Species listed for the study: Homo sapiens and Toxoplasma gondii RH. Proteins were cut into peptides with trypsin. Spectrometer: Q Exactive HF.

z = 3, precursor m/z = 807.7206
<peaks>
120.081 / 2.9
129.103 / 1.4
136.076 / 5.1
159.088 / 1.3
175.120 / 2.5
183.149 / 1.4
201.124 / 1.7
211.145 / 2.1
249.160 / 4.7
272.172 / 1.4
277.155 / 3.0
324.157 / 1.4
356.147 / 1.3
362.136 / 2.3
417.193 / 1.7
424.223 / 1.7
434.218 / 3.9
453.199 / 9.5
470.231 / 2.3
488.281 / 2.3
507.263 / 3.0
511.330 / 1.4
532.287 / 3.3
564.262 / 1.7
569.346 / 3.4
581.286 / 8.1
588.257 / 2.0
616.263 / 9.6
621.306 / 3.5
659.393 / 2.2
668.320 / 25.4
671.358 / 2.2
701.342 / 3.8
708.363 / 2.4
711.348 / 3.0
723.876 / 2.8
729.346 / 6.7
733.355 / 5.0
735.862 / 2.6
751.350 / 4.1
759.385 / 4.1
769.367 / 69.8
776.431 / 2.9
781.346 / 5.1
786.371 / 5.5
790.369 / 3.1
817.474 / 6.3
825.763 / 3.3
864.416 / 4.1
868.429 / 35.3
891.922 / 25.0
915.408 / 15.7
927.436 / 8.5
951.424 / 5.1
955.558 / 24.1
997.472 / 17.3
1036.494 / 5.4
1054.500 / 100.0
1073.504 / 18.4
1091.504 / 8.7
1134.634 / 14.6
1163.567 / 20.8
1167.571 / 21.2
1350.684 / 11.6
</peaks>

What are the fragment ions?
imm. F: 120.081
imm. Y: 136.076
y1: 175.120
VT internal: 201.124
a2: 249.160
b2: 277.155
PPE internal: 324.157
PEE internal: 356.147
y3-NH3: 417.193
b3: 424.223
y3: 434.218
PPEE internal: 453.199
b4-H2O: 507.263
y4-NH3: 564.262
y4: 581.286
PPEEY internal: 616.263
b5-H2O: 621.306
y5: 668.320
PPEEYL internal: 729.346
y6-H2O: 751.350
y6: 769.367
y7: 868.429
y15 2+: 891.922
y8: 997.472
y9-H2O: 1036.494
y9: 1054.500
b9-H2O: 1073.504
b9: 1091.504
y10: 1167.571

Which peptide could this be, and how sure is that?
YIFTNPPEEYLGEVTSFC[+57.0215]VR
Assignment confidence: confident

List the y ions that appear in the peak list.
y1, y3, y4, y5, y6, y7, y8, y9, y10 and y15.